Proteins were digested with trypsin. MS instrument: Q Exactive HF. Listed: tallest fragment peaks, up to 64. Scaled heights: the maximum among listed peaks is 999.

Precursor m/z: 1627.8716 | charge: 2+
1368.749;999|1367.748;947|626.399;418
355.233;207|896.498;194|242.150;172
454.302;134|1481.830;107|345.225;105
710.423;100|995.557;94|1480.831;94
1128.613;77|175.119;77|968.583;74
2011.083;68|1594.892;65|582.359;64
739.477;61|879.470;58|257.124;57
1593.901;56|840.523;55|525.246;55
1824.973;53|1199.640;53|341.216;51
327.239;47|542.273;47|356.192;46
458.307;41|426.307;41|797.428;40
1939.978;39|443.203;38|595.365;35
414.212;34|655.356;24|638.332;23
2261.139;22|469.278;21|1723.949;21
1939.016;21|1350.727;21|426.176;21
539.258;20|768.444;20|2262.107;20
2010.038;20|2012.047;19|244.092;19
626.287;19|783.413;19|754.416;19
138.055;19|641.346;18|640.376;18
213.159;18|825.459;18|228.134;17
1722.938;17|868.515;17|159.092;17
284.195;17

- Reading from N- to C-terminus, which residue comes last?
  The residue is arginine (R).

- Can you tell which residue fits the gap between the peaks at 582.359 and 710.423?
  The step is 128.064; glutamine (Q) has residue mass 128.059 and matches it.

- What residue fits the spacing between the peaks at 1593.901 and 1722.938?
  They sit 129.037 apart, and that matches glutamate (E) (residue mass 129.043).

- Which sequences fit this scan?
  {"AAVLVQQWVSYADTELIPAAC[Carbamidomethyl]GATLPALGLR": 0.99}

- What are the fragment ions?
  y(1) 175.119
y(3) 345.225
y(4) 458.307
y(6) 626.399
y(7) 739.477
y(8) 840.523
y(10) 968.583
y(11) 1128.613
y(12) 1199.640
y(14) 1367.748
y(15) 1480.831
y(16) 1593.901
y(17) 1722.938
y(19) 1939.016
y(20) 2010.038
b(3) 242.150
b(4) 355.233
b(5) 454.302
b(6) 582.359
b(7) 710.423
b(8) 896.498
b(9) 995.557
y(14)-NH3 1350.727
b(8)-NH3 879.470
a(4) 327.239
a(5) 426.307
int. VL 213.159
int. VQ 228.134
int. QQ 257.124
int. AVL 284.195
int. LVQ 341.216
int. VQQ 356.192
int. QWV 414.212
int. QQW 443.203
int. LVQQ 469.278
int. VQQW 542.273
imm. W 159.092
y(14) isotope 1368.749
y(15) isotope 1481.830
y(16) isotope 1594.892
y(17) isotope 1723.949

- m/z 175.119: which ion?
  At m/z 175.119 the ion is y(1), which denotes the last residue (R), charge 1+.